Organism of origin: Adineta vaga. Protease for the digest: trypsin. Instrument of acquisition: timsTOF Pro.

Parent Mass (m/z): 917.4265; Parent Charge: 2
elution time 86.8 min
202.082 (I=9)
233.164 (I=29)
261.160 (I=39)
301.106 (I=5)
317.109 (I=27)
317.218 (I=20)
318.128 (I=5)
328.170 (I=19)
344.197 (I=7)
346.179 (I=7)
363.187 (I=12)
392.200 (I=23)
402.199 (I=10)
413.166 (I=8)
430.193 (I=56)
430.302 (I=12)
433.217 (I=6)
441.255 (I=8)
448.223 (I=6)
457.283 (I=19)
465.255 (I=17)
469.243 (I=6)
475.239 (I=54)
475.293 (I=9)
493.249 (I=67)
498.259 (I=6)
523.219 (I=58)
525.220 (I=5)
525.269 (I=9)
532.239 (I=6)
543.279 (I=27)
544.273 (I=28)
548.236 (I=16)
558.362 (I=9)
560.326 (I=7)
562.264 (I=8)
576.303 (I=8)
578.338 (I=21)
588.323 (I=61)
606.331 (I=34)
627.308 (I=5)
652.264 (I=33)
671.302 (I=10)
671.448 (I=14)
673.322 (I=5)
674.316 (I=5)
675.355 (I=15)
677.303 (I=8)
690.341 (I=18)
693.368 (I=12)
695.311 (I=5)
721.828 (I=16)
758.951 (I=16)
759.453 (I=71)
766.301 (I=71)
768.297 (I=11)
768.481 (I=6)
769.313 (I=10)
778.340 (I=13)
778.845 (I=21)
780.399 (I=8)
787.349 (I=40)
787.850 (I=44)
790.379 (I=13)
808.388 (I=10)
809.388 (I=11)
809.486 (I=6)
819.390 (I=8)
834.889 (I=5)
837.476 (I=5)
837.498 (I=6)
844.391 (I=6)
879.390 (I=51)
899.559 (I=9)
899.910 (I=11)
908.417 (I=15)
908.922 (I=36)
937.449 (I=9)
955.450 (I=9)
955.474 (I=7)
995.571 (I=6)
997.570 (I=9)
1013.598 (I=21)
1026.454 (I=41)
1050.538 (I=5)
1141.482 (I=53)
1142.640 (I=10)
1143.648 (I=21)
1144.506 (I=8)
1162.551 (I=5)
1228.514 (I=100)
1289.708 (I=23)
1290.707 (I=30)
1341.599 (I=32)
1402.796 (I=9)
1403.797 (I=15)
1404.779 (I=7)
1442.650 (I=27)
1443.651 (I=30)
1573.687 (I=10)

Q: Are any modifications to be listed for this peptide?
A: Yes, as follows: carbamidomethylation on C12.

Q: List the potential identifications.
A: FIMTLSDFLNEC[+57.0215]ESK [99%]

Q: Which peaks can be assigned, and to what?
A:
233.164  a2
261.160  b2
328.170  internal-IMT-H2O
346.179  internal-IMT
363.187  y3
392.200  b3
465.255  a4
475.239  b4-H2O
493.249  b4
523.219  y4
578.338  a5
588.323  b5-H2O
606.331  b5
652.264  y5
671.302  y11^2
675.355  b6-H2O
693.368  b6
721.828  y12^2
766.301  y6
778.340  y13-H2O^2
778.845  y13-H2O^2 iso1
780.399  a7
787.349  y13^2
787.850  y13^2 iso1
790.379  b7-H2O
808.388  b7
834.889  y14-H2O^2
879.390  y7
908.417  p-H2O^2
937.449  b8-H2O
955.450  b8
1026.454  y8
1050.538  b9-H2O
1141.482  y9
1228.514  y10
1341.599  y11
1442.650  y12
1443.651  y12 iso1
1573.687  y13
Likely also present: NSDIIFENDILQIGIK (2+), giving b2 202.082, b3 317.109, y3 317.218, b4 430.193, y4 430.302, b5 543.279, y5 558.362, y6 671.448, b6 690.341, b7 819.390, y8 899.559, y9 1013.598, y10 1142.640, y11 1289.708, y12 1402.796